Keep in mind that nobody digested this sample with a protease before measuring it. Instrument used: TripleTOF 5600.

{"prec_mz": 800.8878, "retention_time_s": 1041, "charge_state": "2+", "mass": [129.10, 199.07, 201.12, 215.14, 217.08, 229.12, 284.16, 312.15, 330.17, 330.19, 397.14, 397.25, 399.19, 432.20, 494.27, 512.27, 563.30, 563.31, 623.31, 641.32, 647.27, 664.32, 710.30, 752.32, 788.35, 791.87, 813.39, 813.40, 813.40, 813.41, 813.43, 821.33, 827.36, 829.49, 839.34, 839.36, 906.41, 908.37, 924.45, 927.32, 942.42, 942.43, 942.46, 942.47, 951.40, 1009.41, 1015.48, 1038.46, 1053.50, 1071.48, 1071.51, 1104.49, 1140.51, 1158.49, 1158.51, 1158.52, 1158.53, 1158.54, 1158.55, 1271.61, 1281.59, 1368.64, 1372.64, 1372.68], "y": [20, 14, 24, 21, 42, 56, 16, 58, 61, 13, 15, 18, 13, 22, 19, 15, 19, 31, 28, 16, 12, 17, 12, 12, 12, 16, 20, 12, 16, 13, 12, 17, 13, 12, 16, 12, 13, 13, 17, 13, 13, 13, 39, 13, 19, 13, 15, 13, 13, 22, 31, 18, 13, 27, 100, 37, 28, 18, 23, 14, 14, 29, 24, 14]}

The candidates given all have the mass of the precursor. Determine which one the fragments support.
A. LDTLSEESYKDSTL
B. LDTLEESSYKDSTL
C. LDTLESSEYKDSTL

A, i.e. LDTLSEESYKDSTL.

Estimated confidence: 99%
Matched peaks: a2 201.12, y2-H2O 215.14, b2 229.12, b3 330.17, b5-H2O 512.27, y5 563.30, b6-H2O 641.32, precursor-H2O(2+) 791.87, y7 813.40, y8-H2O 924.45, y8 942.43, b9 1038.46, y9 1071.48, y10-H2O 1140.51, y10 1158.51, y11 1271.61, b11 1281.59, b12 1368.64, y12 1372.64